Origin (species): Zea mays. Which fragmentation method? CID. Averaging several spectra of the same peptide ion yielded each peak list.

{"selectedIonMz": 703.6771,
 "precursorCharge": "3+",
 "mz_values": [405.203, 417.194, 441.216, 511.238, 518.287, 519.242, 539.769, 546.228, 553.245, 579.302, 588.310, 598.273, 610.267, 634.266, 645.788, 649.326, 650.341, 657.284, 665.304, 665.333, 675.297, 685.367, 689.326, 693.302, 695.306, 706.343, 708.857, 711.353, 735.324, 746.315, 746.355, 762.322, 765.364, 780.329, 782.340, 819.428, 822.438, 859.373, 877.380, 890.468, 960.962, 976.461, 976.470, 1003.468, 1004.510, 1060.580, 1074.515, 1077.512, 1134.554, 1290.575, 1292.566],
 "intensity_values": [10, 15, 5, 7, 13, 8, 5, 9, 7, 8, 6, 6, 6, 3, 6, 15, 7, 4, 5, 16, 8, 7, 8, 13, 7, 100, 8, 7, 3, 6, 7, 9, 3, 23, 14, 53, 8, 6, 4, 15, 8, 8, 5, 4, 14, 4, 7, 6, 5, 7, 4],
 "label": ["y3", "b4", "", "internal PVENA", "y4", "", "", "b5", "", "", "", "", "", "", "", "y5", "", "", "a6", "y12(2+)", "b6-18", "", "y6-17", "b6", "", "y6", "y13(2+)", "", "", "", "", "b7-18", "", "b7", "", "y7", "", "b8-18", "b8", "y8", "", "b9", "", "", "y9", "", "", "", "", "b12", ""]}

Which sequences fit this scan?
SESLEFSPVENAIGMIETR
P(correct): 99%